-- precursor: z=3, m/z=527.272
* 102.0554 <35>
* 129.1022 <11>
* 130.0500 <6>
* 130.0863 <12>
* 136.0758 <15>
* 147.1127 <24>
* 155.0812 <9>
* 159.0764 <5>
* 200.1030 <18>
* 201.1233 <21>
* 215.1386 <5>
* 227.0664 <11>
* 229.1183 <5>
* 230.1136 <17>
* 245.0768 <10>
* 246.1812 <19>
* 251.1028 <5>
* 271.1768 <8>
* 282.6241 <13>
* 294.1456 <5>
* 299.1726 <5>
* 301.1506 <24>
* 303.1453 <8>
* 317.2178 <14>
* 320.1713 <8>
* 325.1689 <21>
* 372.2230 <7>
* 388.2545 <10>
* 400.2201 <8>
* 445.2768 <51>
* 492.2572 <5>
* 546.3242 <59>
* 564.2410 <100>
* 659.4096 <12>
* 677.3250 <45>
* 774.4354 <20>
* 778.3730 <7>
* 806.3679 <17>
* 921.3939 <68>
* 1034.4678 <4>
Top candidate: YREDIEDLTGAAVK (confidence 99%)
Chemical formula: C68H110N18O25; Calculated monoisotopic mass: 1578.7890 Da; Matched intensity: 89%; Bonds covered: 11 of 13; Protein: Dynein gamma chain, flagellar outer arm (ODA2, Q39575); Position in protein: 1367-1380; Observed mass: 1578.794 Da
Identified fragments:
b4+ 564.2410
b7+ 921.3939
y6+ 546.3242
y5+ 445.2768
b5+ 677.3250
immonium E 102.0554
internal TGAA 301.1506
y1+ 147.1127
internal DI-CO 201.1233
y8+ 774.4354
y2+ 246.1812
internal GAA 200.1030
b6+ 806.3679
internal TGA 230.1136
immonium Y 136.0758
y3+ 317.2178
b4++ 282.6241
y1-NH3+ 130.0863
y7+ 659.4096
y1-H2O+ 129.1022
internal ED-H2O 227.0664
internal ED 245.0768
y4+ 388.2545
b2+ 320.1713
b2-NH3+ 303.1453
a6+ 778.3730
internal TG 159.0764
internal LT 215.1386
internal GAAV 299.1726
internal DI 229.1183

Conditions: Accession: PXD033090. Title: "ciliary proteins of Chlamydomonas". Source species: Chlamydomonas reinhardtii. Conditions of this sample: strain: 21gr (CC-1690, mt+); genotype: wild type; material: cilia. The peptides come from proteins digested with trypsin. Instrument: Q Exactive HF; fragmentation: HCD.